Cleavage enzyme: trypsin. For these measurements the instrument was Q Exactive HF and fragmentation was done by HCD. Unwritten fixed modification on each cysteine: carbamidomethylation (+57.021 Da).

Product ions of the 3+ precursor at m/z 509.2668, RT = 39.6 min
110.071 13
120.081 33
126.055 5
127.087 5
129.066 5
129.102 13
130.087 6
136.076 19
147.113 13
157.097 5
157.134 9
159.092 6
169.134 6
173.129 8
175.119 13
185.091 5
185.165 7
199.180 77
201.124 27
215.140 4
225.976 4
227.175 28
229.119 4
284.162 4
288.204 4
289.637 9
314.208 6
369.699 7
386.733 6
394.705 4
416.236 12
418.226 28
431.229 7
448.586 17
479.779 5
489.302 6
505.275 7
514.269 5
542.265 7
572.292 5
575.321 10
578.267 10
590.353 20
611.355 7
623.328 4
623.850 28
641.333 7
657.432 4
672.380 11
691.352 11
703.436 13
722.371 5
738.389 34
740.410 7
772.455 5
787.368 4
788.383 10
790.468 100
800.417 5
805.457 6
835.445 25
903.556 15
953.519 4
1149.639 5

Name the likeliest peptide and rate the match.
PSVFM[Oxidation]LPPVEHTR
How sure: confident
Alternatives: nothing close

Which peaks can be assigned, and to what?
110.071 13 imm. H
120.081 33 imm. F
126.055 5 ?
127.087 5 ?
129.066 5 ?
129.102 13 ?
130.087 6 ?
136.076 19 ?
147.113 13 ?
157.097 5 a_2
157.134 9 ?
159.092 6 ?
169.134 6 ?
173.129 8 ?
175.119 13 y_1
185.091 5 b_2
185.165 7 ?
199.180 77 ?
201.124 27 ?
215.140 4 ?
225.976 4 ?
227.175 28 ?
229.119 4 ?
284.162 4 b_3
288.204 4 ?
289.637 9 ?
314.208 6 ?
369.699 7 y_6++
386.733 6 ?
394.705 4 ?
416.236 12 ?
418.226 28 y_7++
431.229 7 b_4
448.586 17 ?
479.779 5 ?
489.302 6 ?
505.275 7 ?
514.269 5 b_5-CH4SO
542.265 7 y_4
572.292 5 ?
575.321 10 ?
578.267 10 b_5
590.353 20 ?
611.355 7 ?
623.328 4 y_5-H2O
623.850 28 ?
641.333 7 y_5
657.432 4 ?
672.380 11 ?
691.352 11 b_6
703.436 13 ?
722.371 5 ?
738.389 34 y_6
740.410 7 ?
772.455 5 ?
787.368 4 ?
788.383 10 ?
790.468 100 ?
800.417 5 ?
805.457 6 ?
835.445 25 y_7
903.556 15 ?
953.519 4 ?
1149.639 5 ?

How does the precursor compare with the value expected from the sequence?
Calculation gives m/z 509.2659, hence an error of +1.8 ppm.

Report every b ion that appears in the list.
b2, b3, b4, b5 and b6.

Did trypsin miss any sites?
No missed cleavages.